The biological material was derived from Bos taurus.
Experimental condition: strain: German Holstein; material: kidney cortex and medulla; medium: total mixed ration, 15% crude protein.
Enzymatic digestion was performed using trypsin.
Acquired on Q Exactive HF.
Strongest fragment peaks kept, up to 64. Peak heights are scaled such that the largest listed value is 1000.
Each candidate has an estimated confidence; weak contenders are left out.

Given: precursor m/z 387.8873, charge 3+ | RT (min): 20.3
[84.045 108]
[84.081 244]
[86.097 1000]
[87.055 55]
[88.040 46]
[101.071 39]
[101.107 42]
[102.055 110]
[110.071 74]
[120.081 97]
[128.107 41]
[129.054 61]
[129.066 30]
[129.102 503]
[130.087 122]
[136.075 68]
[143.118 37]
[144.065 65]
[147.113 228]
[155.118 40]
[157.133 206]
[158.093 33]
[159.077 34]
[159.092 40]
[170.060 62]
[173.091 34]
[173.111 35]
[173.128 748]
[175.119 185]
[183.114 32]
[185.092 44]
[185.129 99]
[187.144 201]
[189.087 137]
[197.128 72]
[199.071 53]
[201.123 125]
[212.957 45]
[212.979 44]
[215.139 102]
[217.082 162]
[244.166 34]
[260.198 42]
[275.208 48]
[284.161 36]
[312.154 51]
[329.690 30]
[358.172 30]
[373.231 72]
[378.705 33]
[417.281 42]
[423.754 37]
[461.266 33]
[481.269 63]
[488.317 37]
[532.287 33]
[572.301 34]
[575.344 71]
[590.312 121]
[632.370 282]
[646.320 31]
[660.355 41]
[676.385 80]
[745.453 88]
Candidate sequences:
1. SIDTLGSAAAKK (0.99)
Modified residues: none | Elemental formula: C49H88N14O18 | Bonds covered: 9 of 11 | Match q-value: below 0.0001 | Protein match: Acyl-CoA dehydrogenase family member 11 (ACAD11, Q0P5G8) | Observed mass: 1160.640 Da | Order taken from the database: S1-I2
Identified fragments: 84.081 = immonium K-NH3, 86.097 = immonium L/I, 88.040 = immonium D, 101.107 = immonium K, 129.102 = y1-H2O, 130.087 = y1-NH3, 147.113 = y1, 159.077 = SA internal, 173.128 = a2, 183.114 = b2-H2O, 187.144 = TL-CO internal, 189.087 = DT-CO internal, 197.128 = TL-H2O internal, 199.071 = DT-H2O internal, 201.123 = b2, 215.139 = TL internal, 217.082 = DT internal, 275.208 = y2, 373.231 = y8++, 417.281 = y4, 423.754 = y9++, 481.269 = y10++, 488.317 = y5, 575.344 = y6, 632.370 = y7, 745.453 = y8